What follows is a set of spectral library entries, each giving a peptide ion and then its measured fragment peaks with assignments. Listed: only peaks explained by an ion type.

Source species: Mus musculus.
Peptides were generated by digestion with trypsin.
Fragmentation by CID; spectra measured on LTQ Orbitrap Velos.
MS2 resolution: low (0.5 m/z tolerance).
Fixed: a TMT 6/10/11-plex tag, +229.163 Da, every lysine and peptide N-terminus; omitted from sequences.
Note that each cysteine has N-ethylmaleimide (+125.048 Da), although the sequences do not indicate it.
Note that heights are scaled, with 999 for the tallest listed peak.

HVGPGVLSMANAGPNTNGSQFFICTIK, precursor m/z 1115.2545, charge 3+
376.32 367 y1
590.54 273 y3
682.61 405 b12++
711.05 382 b13++
776.44 331 b6
818.53 999 y4
819.41 515 y4 isotope
889.55 538 b7
924.15 525 b17++
931.55 490 y5
952.79 275 b18++
962.73 773 y14++
1026.80 364 y16++
1051.46 297 b20-NH3++ or b20-H2O++
1060.24 967 b20++
1078.48 601 y6
1079.55 318 y6 isotope
1083.81 505 y17++
1207.25 903 b22++
1225.52 565 y7
1263.87 675 b23++
1363.63 790 b12
1364.73 747 b12 isotope
1420.67 463 b13
1497.81 290 y10
Probability: 99%

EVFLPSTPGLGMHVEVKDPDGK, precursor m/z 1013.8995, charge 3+
433.31 235 y2
434.26 38 y2 isotope
458.28 71 b2
605.32 209 b3
606.21 73 b3 isotope
645.38 465 y4
646.32 118 y4 isotope
718.40 383 b4
719.37 84 b4 isotope
723.11 38 y9++
760.48 55 y5
798.63 65 b13++
885.61 47 y12++
912.54 63 b15++
961.72 157 y14-H2O++ or b16++
985.52 36 b7-H2O
1003.50 45 b7
1069.68 41 y16++
1117.65 66 y6
1140.79 86 b17++
1161.69 549 y18++
1198.30 999 b18++
1217.91 107 y19++
1304.28 608 b20++
1341.28 64 y21++
1345.70 46 y8
1458.70 36 b12
Probability: 99%

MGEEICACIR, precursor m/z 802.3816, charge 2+
333.24 144 a1
361.25 181 b1
499.23 163 y3-NH3
519.32 209 a3
547.28 476 b3
587.35 168 y4
648.27 331 a4
676.32 693 b4
789.39 650 b5
790.46 287 b5 isotope
793.44 243 p-H2O++
815.25 280 y5
928.40 482 y6
929.37 275 y6 isotope
1017.41 411 b6
1057.41 697 y7
1088.39 684 b7
1243.44 999 y9
1316.49 761 b8
1429.59 343 b9
Probability: 99%

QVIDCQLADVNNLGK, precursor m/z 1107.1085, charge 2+
358.26 167 b1 or y1-H2O
429.35 94 a2
433.34 169 y2
457.29 238 b2
546.43 103 y3
570.40 211 b3
660.44 111 y4
685.40 971 b4
686.31 235 b4 isotope
774.45 347 y5
775.43 93 y5 isotope
856.50 63 y6-NH3
873.47 834 y6
874.57 271 y6 isotope
913.51 104 b5
988.53 414 y7
989.57 114 y7 isotope
1041.49 322 b6
1059.55 486 y8
1060.52 140 y8 isotope
1154.60 350 b7
1172.59 239 y9
1173.63 90 y9 isotope
1225.62 327 b8
1226.63 127 b8 isotope
1283.67 67 y10-NH3
1300.69 75 y10
1340.62 966 b9
1341.62 372 b9 isotope
1439.78 231 b10
1440.73 121 b10 isotope
1511.79 131 y11-NH3
1528.72 999 y11
1529.71 338 y11 isotope
1553.71 106 b11
1643.71 370 y12
1644.74 194 y12 isotope
1667.71 88 b12
1668.75 78 b12 isotope
1756.81 228 y13
1757.85 120 y13 isotope
1780.74 177 b13
1781.88 79 b13 isotope
1837.75 60 b14
1855.82 200 y14
1856.92 111 y14 isotope
Probability: 99%